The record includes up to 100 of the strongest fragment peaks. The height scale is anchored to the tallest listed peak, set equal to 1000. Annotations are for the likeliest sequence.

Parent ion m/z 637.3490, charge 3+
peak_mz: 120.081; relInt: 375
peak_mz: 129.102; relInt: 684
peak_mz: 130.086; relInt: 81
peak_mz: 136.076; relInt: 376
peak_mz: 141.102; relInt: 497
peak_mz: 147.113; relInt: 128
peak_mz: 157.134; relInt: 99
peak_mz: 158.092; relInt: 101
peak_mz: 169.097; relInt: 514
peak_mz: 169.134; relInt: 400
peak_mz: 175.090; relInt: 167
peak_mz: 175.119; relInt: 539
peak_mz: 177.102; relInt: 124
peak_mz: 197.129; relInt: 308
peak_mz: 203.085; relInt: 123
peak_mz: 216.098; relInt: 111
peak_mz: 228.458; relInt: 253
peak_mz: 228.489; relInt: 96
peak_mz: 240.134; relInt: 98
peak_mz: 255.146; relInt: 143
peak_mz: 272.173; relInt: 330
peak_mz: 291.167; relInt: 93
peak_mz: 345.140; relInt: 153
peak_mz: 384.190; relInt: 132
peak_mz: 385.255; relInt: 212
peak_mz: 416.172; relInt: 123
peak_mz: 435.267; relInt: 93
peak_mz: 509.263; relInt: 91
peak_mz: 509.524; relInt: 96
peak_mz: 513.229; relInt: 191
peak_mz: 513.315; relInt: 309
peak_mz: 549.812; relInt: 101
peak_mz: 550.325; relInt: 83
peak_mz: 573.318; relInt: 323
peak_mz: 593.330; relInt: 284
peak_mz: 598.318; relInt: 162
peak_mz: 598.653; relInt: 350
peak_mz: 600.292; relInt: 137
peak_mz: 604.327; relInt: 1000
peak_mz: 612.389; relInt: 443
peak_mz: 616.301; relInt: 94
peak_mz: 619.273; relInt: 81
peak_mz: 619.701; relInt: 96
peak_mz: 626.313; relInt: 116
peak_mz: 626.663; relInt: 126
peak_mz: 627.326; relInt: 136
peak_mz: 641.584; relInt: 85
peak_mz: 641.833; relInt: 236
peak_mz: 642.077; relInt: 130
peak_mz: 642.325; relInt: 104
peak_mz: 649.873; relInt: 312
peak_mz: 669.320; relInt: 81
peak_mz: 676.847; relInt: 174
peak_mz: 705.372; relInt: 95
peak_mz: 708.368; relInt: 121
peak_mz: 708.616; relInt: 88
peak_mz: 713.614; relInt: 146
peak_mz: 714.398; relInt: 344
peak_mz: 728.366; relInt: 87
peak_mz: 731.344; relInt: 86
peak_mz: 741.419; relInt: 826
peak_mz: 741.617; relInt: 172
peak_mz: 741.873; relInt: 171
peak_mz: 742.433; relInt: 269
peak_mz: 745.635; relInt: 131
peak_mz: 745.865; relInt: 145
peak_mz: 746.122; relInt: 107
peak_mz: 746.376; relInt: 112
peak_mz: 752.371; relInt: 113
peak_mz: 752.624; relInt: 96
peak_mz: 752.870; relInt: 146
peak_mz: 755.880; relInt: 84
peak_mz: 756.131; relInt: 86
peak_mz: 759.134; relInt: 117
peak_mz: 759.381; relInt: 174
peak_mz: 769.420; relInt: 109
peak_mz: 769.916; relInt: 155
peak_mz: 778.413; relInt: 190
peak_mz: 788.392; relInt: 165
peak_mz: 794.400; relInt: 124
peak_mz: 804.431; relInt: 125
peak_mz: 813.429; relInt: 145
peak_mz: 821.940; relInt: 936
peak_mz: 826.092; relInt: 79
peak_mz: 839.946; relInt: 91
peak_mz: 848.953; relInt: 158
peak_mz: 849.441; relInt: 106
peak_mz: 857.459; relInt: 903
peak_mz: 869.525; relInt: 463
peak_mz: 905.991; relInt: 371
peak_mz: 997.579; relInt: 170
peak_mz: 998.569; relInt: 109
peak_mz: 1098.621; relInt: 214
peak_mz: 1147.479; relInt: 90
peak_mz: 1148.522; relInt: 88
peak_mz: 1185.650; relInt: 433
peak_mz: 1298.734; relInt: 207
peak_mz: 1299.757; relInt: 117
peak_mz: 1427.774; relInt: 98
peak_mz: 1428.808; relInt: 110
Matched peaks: y16^3 (604.327) | y14^2 (821.940) | y15^2 (857.459) | y6 (741.419) | y1 (175.119) | int(PA) (169.097) | int(PA-CO) (141.102) | y7 (869.525) | y5 (612.389) | y10 (1185.650) | a2 (169.134) | y16^2 (905.991) | y12^2 (714.398) | y2 (272.173) | y11^2 (649.873) | y4 (513.315) | b2 (197.129) | y10^2 (593.330) | y9 (1098.621) | y3 (385.255) | y11 (1298.734) | int(PASQE) (513.229) | y13^2 (778.413) | y8 (997.579) | y15-NH3^2 (848.953) | y13-NH3^2 (769.916) | int(SQE) (345.140) | y14-NH3^2 (813.429) | y2-NH3 (255.146) | int(PASQ) (384.190) | b8-H2O (794.400) | b7-NH3 (708.368) | int(PASQEL) (626.313) | int(SQ) (216.098) | y13-H2O^2 (769.420) | y1-NH3 (158.092) | y9^2 (549.812) | y12 (1427.774) | y7^2 (435.267)
Suggested sequence: VPASQELSTQKEVQLPR
ID confidence: firm
Other contenders: n/a
Modified residues: none
Elemental formula: C82H140N24O28
Calculated monoisotopic mass: 1909.0269 Da
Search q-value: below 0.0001
From protein: Lysine-specific demethylase 4D (KDM4D, Q6B0I6)
Position in protein: 352-368
Neutral mass: 1909.025 Da
Residues whose order the peaks leave open: none

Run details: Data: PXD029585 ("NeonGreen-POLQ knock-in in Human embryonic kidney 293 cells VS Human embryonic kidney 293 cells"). This sample is of Homo sapiens origin. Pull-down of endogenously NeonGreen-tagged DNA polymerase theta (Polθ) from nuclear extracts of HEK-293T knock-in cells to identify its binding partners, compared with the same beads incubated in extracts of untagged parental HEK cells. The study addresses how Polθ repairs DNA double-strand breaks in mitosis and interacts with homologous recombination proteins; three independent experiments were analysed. Sample conditions: strain: HEK-293T; material: nuclear extract; extract: mNeonGreen-Trap immunoprecipitation. The peptides come from proteins digested with trypsin. Instrument = Orbitrap Exploris 480; fragmentation = HCD.